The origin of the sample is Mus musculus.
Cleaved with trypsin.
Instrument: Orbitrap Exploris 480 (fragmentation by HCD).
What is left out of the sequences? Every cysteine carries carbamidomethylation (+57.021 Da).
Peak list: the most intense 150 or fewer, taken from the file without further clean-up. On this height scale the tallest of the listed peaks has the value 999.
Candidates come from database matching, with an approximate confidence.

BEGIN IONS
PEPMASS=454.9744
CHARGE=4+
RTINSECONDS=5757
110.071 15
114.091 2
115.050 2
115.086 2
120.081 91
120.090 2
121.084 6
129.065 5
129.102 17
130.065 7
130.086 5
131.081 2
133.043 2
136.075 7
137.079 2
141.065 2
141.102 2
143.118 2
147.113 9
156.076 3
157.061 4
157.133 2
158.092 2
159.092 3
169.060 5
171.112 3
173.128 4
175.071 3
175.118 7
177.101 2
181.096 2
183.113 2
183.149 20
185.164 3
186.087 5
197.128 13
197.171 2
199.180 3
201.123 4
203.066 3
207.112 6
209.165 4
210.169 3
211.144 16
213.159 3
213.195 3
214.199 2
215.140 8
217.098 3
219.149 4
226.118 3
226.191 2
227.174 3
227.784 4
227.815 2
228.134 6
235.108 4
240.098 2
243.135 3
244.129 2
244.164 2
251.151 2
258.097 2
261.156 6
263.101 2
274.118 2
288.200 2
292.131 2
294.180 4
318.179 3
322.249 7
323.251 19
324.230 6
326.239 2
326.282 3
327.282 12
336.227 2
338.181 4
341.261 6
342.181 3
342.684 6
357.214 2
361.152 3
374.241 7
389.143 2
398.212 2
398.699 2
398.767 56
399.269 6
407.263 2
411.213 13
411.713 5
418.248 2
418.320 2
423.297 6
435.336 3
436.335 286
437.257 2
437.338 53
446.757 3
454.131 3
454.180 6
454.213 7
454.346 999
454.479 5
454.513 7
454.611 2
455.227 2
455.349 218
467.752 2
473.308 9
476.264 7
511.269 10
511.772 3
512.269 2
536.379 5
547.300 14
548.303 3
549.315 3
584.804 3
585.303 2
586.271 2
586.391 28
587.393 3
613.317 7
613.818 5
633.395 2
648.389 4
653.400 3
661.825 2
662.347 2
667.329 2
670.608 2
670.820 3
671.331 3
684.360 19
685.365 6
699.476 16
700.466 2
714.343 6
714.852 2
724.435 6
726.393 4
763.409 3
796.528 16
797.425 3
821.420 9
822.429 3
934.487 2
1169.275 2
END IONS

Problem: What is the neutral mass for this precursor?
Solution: Computed: 1815.868 Da. Method: (m/z − 1.00728) × 4.

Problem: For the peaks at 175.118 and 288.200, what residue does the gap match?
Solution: The gap comes to 113.082. The residue that fits is leucine or isoleucine (L/I), residue mass 113.084.

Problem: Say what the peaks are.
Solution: 175.118 -> y1; 288.200 -> y2; 476.264 -> y4; 547.300 -> y5; 684.360 -> y6; 342.684 -> y6++; 821.420 -> y7; 411.213 -> y7++; 467.752 -> y8++; 511.269 -> y9++; 584.804 -> y10++; 613.317 -> y11++; 670.820 -> y12++; 714.343 -> y13++; 243.135 -> b2; 158.092 -> y1-NH3; 667.329 -> y6-NH3; 661.825 -> y12-H2O++; 215.140 -> a2; 274.118 -> int. GFS-H2O; 292.131 -> int. GFS; 338.181 -> int. SIH; 110.071 -> immonium H; 120.081 -> immonium F; 121.084 -> immonium F isotope; 411.713 -> y7++ isotope; 511.772 -> y9++ isotope; 512.269 -> y9++ 2nd isotope; 548.303 -> y5 isotope; 585.303 -> y10++ isotope; 613.818 -> y11++ isotope; 685.365 -> y6 isotope; 822.429 -> y7 isotope

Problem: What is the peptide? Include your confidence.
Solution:
* ELFSDGFSIHHAGMLR - 0.99
Likely co-fragmented peptide: GQAFVIFK (2+, m/z 455.26): 147.113 -> y1; 186.087 -> b2; 294.180 -> y2; 407.263 -> y3; 653.400 -> y5; 724.435 -> y6; 763.409 -> b7